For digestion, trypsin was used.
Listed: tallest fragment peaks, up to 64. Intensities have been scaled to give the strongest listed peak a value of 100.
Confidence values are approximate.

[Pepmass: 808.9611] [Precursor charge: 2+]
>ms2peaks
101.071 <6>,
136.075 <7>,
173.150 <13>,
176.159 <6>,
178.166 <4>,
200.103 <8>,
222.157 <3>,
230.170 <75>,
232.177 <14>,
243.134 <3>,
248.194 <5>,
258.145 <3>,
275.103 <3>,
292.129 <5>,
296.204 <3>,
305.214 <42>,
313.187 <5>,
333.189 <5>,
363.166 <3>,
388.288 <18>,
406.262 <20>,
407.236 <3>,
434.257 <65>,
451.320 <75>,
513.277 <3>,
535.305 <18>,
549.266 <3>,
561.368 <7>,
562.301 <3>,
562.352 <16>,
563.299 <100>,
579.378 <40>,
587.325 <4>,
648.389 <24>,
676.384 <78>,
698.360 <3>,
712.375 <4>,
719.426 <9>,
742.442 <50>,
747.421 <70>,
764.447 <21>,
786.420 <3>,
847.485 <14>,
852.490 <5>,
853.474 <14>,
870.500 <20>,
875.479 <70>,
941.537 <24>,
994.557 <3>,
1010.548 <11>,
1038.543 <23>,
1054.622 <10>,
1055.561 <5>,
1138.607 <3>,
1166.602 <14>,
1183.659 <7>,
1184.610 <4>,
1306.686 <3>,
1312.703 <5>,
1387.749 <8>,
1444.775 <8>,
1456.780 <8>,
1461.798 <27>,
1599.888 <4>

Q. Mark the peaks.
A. {"y(1) +K[+304.2071]": 451.320, "y(2) +Q": 579.378, "y(3) +Y": 742.442, "y(4) +Q": 870.500, "y(5) +A": 941.537, "y(6) +L": 1054.622, "y(7) +E": 1183.659, "b(1) +[+304.2071]-E": 434.257, "b(2) +E": 563.299, "b(3) +L": 676.384, "b(4) +A": 747.421, "b(5) +Q": 875.479, "b(6) +Y": 1038.543, "b(7) +Q": 1166.602, "y(2)-H2O": 561.368, "y(2)-NH3": 562.352, "y(4)-H2O": 852.490, "y(4)-NH3": 853.474, "a(1)": 406.262, "a(2)": 535.305, "a(3)": 648.389, "a(4)": 719.426, "a(5)": 847.485, "a(6)": 1010.548, "a(7)": 1138.607, "int(AQ)": 200.103, "int(EL)": 243.134, "int(QY)": 292.129, "int(LAQ)": 313.187, "int(AQY)": 363.166, "imm. Q": 101.071, "imm. Y": 136.075, "intact tag": 305.214}

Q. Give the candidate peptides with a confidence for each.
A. [+304.2071]-EELAQYQK[+304.2071] - very strong, 99%

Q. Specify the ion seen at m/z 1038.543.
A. The peak at m/z 1038.543 is the ion b(6), which here means the first 6 residues (EELAQY), charge 1+.